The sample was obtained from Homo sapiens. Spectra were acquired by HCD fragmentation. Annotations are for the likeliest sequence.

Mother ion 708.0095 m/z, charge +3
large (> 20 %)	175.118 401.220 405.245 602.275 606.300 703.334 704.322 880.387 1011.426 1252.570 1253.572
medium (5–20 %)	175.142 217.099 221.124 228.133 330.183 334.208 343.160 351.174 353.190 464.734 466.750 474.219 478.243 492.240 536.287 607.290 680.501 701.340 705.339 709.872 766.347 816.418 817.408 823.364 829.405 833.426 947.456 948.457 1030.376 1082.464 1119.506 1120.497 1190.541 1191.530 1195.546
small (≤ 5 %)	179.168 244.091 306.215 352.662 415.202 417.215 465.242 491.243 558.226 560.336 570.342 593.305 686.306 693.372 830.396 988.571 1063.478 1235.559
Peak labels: 175.12 (y(1) +R) | 766.35 (y(8)) | 823.36 (y(9) +G) | 880.39 (y(10) +G) | 1011.43 (y(11) +M) | 1082.46 (y(12) +A) | 1195.55 (y(13) +L) | 1252.57 (y(14) +G) | 1253.57 (y(14)+i)
Candidate: (ac)-LGAGIERMGLAMGGGGGASFDR
Est. probability: 0.90
Intensity explained: 38%
Source protein: Heterogeneous nuclear ribonucleoprotein M (HNRNPM, P52272)
Protein positions: 600-621
Organism: Homo sapiens
Observed mass: 2121.007 Da